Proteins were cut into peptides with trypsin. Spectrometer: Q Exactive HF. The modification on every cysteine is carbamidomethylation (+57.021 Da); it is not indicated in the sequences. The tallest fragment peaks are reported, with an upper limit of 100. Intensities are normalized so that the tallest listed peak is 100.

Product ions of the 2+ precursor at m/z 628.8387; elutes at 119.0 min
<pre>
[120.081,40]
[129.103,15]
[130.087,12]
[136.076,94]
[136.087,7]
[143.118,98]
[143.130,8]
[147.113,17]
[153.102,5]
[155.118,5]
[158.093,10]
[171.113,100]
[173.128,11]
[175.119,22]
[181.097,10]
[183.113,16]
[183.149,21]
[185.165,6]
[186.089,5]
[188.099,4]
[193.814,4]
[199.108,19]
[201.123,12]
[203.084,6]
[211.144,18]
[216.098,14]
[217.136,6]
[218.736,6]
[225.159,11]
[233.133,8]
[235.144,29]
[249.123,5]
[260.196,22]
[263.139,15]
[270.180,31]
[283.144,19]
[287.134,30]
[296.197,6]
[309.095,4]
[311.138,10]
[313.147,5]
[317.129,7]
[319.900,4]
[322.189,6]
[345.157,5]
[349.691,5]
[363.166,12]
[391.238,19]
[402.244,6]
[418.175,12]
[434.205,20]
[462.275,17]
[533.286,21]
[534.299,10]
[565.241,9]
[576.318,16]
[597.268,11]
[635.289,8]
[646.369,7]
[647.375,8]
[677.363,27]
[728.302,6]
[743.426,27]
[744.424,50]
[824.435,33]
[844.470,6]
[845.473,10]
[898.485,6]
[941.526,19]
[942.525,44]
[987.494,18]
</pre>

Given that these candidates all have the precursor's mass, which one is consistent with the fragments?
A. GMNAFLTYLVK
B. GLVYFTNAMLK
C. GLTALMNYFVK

Choose B, GLVYFTNAMLK. Matched b and y ions: 1 for A, 10 for B and 2 for C.

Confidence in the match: high
Ion assignments:
147.113,y1 +K
260.196,y2 +L
391.238,y3 +M
462.275,y4 +A
576.318,y5 +N
677.363,y6 +T
824.435,y7 +F
987.494,y8 +Y
171.113,b2 +GL
270.180,b3 +V
129.103,y1-18
130.087,y1-17
153.102,b2-18
143.118,a2
158.093,internal-NA-28
186.089,internal-NA
203.084,internal-AM
216.098,internal-TN
235.144,internal-VY-28
249.123,internal-FT
263.139,internal-VY
283.144,internal-YF-28
287.134,internal-TNA
311.138,internal-YF
317.129,internal-NAM
345.157,internal-FTN-18
363.166,internal-FTN
418.175,internal-TNAM
434.205,internal-FTNA
120.081,imm(F)
136.076,imm(Y)